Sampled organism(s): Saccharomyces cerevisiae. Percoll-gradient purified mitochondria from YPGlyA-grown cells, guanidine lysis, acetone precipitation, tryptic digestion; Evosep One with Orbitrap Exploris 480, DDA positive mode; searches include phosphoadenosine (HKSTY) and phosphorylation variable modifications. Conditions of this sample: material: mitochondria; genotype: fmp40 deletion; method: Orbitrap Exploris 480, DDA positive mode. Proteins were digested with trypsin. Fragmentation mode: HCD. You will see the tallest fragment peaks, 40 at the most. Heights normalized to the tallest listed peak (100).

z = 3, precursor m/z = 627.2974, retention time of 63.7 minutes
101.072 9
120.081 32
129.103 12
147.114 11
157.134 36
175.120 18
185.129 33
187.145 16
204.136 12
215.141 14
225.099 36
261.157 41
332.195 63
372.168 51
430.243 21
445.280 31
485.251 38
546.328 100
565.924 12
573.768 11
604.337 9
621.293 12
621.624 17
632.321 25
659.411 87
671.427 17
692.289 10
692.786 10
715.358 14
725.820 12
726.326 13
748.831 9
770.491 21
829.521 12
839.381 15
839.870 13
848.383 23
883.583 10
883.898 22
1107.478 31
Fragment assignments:
- 175.120: y1
- 430.243: y4
- 692.289: y12²⁺
- 748.831: y13²⁺
- 848.383: y15²⁺
- 565.924: y15³⁺
- 883.898: y16²⁺
- 185.129: b2
- 839.381: y15-H2O²⁺
- 839.870: y15-NH3²⁺
- 157.134: a2
- 621.293: parent-H2O³⁺
- 621.624: parent-NH3³⁺
- 101.072: imm Q
- 120.081: imm F
- 692.786: y12²⁺ iso1
Best hit: LAAQIFGSYNAFEPASR with a calcium ion in place of two protons (+37.947 Da); the site is not settled, weak or IADDRDEPIFSGNSESK, very weak
More than one sequence is compatible with the scan.